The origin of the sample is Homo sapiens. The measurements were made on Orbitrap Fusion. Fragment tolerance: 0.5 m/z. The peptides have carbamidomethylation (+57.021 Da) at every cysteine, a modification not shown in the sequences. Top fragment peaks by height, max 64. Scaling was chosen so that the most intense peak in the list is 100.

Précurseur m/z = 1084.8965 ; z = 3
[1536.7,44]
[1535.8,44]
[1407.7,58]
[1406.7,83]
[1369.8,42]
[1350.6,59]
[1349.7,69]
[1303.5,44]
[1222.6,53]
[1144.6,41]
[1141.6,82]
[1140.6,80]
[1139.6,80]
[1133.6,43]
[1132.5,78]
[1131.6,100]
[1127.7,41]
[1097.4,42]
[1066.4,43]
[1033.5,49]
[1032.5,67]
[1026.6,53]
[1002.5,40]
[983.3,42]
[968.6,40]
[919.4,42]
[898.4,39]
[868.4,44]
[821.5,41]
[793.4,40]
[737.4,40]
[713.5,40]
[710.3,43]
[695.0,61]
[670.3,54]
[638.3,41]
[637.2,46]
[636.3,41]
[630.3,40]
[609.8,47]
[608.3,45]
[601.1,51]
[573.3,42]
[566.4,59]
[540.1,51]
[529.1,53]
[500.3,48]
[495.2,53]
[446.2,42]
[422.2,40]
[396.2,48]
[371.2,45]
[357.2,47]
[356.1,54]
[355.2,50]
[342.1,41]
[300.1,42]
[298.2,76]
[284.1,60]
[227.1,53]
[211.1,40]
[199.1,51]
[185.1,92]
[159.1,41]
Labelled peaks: 185.1 = y1, 298.2 = y2, 500.3 = y4, 670.3 = y6, 898.4 = y8, 1026.6 = y9, 1139.6 = y10, 1349.7 = y12, 1406.7 = y13, 1535.8 = y14, 868.4 = y16²⁺, 919.4 = b8, 1032.5 = b9, 1131.6 = b10, 566.4 = b10²⁺, 609.8 = b11²⁺, 695.0 = b13²⁺, 396.2 = b3-H2O or y3-NH3, 1033.5 = b9 isotope, 1132.5 = b10 isotope, 1350.6 = y12 isotope, 1407.7 = y13 isotope, 1536.7 = y14 isotope
ID: HYLSATDMLVSAVESLEGPLLQVEGLSDLR[+10.0083] [confident, 99%]
Precursor mass error: +1.6 ppm | Share of listed intensity explained: 42% | Measured neutral mass: 3251.668 Da